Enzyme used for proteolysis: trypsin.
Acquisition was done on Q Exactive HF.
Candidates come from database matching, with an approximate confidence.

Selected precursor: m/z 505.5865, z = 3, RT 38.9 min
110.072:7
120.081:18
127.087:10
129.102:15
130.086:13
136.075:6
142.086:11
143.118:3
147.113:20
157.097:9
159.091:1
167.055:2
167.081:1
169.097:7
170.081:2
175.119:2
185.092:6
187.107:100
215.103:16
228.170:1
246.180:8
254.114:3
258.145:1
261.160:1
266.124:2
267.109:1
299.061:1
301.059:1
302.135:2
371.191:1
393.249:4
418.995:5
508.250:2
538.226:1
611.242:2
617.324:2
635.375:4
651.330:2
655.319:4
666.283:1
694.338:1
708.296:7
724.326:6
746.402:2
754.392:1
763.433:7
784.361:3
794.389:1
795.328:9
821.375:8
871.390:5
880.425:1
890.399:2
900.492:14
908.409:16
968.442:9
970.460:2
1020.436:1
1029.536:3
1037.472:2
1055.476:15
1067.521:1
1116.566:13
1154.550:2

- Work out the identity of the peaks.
  147.113 = y1; 246.180 = y2; 393.249 = y3; 635.375 = y5; 763.433 = y6; 900.492 = y7; 1029.536 = y8; 1116.566 = y9; 215.103 = b2; 302.135 = b3; 129.102 = y1-H2O; 130.086 = y1-NH3; 228.170 = y2-H2O; 746.402 = y6-NH3; 187.107 = a2; 157.097 = int. SP-CO; 167.081 = int. SP-H2O; 185.092 = int. SP; 261.160 = int. LF; 266.124 = int. HQ; 267.109 = int. EH; 371.191 = int. QEL; 508.250 = int. HQEL; 708.296 = int. PSEHQE; 110.072 = immonium H; 120.081 = immonium F

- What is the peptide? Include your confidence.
  - DVSPSEHQELFVK | 99%

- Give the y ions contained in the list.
  y1, y2, y3, y5, y6, y7, y8 and y9.

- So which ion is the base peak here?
  Assignment for m/z 187.107: a2, i.e. the first 2 residues (DV), charge 1+, minus CO.

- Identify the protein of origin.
  Serine/threonine protein phosphatase 2A regulatory subunit (G4V7Y4), residues 47 to 59.